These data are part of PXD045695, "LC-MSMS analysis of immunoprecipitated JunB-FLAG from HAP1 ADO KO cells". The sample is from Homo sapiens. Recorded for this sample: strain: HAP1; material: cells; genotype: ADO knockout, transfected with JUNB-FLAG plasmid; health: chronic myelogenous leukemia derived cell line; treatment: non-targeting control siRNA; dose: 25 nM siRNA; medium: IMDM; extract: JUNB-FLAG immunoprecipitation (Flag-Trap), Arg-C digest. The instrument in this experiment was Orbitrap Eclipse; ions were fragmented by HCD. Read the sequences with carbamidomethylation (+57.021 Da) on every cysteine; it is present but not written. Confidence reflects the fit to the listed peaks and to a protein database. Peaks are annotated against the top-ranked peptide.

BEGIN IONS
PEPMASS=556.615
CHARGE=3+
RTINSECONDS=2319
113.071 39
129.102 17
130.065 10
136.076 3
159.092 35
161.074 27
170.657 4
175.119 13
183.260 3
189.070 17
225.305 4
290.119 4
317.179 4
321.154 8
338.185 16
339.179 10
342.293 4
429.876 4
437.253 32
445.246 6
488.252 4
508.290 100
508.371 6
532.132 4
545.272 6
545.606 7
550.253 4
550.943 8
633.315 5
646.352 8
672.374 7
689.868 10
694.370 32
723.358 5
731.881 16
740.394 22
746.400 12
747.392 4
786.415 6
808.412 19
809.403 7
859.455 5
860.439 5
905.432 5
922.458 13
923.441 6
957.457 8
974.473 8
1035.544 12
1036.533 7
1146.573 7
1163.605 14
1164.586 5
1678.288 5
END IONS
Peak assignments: 136.076 (Imm-Y), 159.092 (Imm-W), 161.074 (a2), 175.119 (y1), 189.070 (b2), 290.119 (b3), 321.154 (y2-NH3), 338.185 (y2), 339.179 (y5-NH3++), 437.253 (y3), 445.246 (TSKQ internal), 508.290 (y4), 550.943 (prec-NH3+++), 646.352 (y10++), 689.868 (y11++), 694.370 (y5), 731.881 (y12-NH3++), 740.394 (y12++), 808.412 (y6), 860.439 (b8), 905.432 (y7-NH3), 922.458 (y7), 957.457 (b9-NH3), 974.473 (b9), 1035.544 (y8), 1146.573 (y9-NH3), 1163.605 (y9)
Best hit: GMTSKQLNNWAVYR - 0.99
Matched intensity: 70%; Cleavages seen: 12 of 13; Protein: Structural maintenance of chromosomes flexible hinge domain-containing protein 1 (SMCHD1, A6NHR9); Location: 188-201; Taxon: Homo sapiens; Stretches of unproven order: G1-M2